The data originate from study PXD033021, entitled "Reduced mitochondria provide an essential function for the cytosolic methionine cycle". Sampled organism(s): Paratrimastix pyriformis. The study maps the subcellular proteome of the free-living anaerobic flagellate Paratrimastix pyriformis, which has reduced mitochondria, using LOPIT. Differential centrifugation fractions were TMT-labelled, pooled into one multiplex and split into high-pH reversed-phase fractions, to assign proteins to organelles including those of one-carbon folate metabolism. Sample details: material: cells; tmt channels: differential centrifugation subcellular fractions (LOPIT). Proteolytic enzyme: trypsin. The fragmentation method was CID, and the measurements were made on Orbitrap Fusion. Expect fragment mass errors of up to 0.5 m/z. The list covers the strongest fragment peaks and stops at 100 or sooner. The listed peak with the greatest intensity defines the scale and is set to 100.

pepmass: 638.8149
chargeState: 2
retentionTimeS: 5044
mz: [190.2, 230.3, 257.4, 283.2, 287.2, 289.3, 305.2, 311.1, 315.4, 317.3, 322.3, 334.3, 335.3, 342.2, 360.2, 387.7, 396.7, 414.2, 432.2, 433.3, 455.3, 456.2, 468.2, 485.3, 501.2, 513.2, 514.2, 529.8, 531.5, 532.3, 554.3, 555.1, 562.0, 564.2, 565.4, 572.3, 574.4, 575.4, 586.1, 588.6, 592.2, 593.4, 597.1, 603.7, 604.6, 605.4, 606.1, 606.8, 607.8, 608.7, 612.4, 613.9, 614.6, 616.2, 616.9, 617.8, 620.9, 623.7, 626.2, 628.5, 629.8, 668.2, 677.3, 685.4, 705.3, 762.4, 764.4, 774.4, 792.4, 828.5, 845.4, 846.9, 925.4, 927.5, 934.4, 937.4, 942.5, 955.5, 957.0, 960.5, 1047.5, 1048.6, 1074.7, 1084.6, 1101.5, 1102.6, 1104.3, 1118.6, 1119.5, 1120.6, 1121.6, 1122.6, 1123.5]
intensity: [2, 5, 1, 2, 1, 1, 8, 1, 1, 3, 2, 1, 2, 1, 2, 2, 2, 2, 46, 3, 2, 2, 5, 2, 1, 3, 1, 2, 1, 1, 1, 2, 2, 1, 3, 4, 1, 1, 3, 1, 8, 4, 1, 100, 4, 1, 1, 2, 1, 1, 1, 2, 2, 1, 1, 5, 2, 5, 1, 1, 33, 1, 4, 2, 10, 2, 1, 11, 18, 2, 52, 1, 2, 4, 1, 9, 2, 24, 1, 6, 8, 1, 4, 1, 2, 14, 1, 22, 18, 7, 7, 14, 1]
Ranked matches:
1. [+229.1629]-SDC[+57.0215]LSYFR: confident, 99%
Modified residues: a TMT 6/10/11-plex tag on the N-terminus and carbamidomethylation on C3
Monoisotopic mass: 1275.6121 Da
Precursor error: +2.5 ppm
Matched intensity: 48%
Bonds covered: 7 of 7
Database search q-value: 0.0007
From protein: Thiol protease aleurain (PAPYR_1118, A0ABQ8UUF0)
Protein positions: 396-403
Species: Paratrimastix pyriformis
Precursor neutral mass: 1275.615 Da
Order taken from the database: none
Matched peaks: 322.3 -> y_2, 485.3 -> y_3, 572.3 -> y_4, 845.4 -> y_6, 960.5 -> y_7, 317.3 -> b_1, 432.2 -> b_2, 592.2 -> b_3, 705.3 -> b_4, 792.4 -> b_5, 955.5 -> b_6, 1102.6 -> b_7, 305.2 -> y_2-NH3, 468.2 -> y_3-NH3, 942.5 -> y_7-H2O, 774.4 -> b_5-H2O, 937.4 -> b_6-H2O, 927.5 -> a_6, 629.8 -> parent-H2O 2+, 433.3 -> b_2 isotope, 593.4 -> b_3 isotope